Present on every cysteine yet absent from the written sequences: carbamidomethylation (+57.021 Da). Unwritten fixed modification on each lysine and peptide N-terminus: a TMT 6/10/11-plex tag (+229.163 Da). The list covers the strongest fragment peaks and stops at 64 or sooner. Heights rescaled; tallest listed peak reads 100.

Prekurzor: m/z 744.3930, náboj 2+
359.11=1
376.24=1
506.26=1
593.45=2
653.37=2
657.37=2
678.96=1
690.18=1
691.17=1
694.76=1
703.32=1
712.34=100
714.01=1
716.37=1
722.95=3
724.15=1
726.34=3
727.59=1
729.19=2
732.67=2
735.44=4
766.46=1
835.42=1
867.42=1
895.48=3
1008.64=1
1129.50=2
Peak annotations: 895.48: b5; 735.44: parent-H2O²⁺
Possible identities:
- EFFLELTM[Oxidation]GR | highly likely
Elemental formula: C65[13C]4H107N14[15N]O19S; Calculated monoisotopic mass: 1486.7693 Da; Matched intensity: 5%; Cleavages seen: 1 of 9; Neutral mass: 1486.771 Da

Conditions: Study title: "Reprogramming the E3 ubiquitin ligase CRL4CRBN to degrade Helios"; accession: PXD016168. Taxonomy: Homo sapiens. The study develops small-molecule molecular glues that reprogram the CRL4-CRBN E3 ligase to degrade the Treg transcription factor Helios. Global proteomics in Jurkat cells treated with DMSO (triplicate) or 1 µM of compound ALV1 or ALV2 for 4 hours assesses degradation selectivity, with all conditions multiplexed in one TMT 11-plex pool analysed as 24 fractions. Sample conditions: run type: fraction series; strain: Jurkat; material: cells; health: T-cell acute lymphoblastic leukemia cell line; time: 4 hours; tmt channels: vehicle (DMSO) x3, ALV1 1 µM, ALV2 1 µM; fraction: 6. Cleavage enzyme: trypsin. Spectra from Orbitrap Fusion Lumos, fragmentation method CID. Fragment tolerance: 0.5 m/z.